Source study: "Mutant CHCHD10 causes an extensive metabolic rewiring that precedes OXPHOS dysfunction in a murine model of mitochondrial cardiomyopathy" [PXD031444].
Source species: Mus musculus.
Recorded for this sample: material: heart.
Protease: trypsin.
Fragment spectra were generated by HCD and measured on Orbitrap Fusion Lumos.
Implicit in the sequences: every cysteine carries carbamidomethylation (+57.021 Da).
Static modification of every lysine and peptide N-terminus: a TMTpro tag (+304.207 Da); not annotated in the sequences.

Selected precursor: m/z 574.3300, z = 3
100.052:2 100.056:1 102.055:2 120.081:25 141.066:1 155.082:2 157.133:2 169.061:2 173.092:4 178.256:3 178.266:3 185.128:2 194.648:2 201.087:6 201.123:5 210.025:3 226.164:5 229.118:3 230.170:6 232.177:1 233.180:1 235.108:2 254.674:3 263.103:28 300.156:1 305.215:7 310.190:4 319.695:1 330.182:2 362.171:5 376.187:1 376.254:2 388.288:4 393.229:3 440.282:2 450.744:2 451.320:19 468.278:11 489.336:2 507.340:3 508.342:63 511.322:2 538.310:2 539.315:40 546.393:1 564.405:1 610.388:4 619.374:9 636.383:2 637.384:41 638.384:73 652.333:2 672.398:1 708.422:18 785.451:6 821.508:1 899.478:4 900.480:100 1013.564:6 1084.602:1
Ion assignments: 900.480 = b5, 638.384 = b3, 508.342 = y2, 637.384 = y3, 539.315 = b2, 263.103 = FD internal, 120.081 = immonium F, 451.320 = y1, 708.422 = y4, 468.278 = b1, 619.374 = y3-H2O, 305.215 = cleaved tag, 785.451 = b4, 1013.564 = b6, 201.087 = AE internal, 362.171 = VFD internal, 226.164 = y1++, 201.123 = DL-CO internal, 173.092 = AE-CO internal, 610.388 = a3, 310.190 = y3-H2O++, 254.674 = y2++, 229.118 = DL internal, 102.055 = immonium E, 440.282 = a1, 185.128 = LA internal, 511.322 = a2, 235.108 = FD-CO internal, 157.133 = LA-CO internal, 376.187 = FDL internal, 1084.602 = b7, 300.156 = DLA internal, 821.508 = y5
Sequence: YAVFDLAEGK (confident, 99%)
Formula: C68[13C]14H127N13[15N]4O22
Bonds covered: 9 of 9
Protein match: Myomesin 2 (Myom2, Q14BI5)
Position in protein: 570-579
Order not shown by the fragments: none